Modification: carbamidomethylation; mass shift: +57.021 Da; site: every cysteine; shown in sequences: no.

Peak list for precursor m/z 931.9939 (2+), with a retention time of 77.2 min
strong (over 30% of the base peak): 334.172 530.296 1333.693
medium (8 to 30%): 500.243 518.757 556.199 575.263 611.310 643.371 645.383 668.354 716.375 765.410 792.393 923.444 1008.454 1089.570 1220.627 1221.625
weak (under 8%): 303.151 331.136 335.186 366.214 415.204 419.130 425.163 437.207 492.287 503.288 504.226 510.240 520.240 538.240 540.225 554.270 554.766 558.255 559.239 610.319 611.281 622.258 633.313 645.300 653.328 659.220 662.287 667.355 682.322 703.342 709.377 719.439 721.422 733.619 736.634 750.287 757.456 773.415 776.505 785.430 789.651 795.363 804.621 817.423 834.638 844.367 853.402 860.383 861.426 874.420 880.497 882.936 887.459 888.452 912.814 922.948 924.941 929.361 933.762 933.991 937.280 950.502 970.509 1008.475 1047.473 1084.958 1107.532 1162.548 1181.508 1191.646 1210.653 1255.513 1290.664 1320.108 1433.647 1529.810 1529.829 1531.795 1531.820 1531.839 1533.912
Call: HIADLAGNSEVILPVPAF
Certainty: 85%
Alternatives: other, 15%
Modifications: none
Molecular formula: C86H135N21O25
Calculated monoisotopic mass: 1861.9938 Da
Backbone bonds with an ion: 7 of 17
Peptide ends: one end was not made by the enzyme
Order not shown by the fragments: H1-D4, L5-N8, S9-E10, P14-V15, P16-F18
Peak labels:
334.172  y3
437.207  b4
530.296  y5
554.270  b11++
643.371  y6
667.355  b13++
765.410  b15++
792.393  b8
861.426  b9-H2O
1008.475  b10
1107.532  b11
1220.627  b12
1221.625  b12 13C
1333.693  b13
1529.829  b15

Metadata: Sample details: organism: Macaca fascicularis; material: sperm. The peptides result from digestion with trypsin. What were the spectra measured on? timsTOF Pro.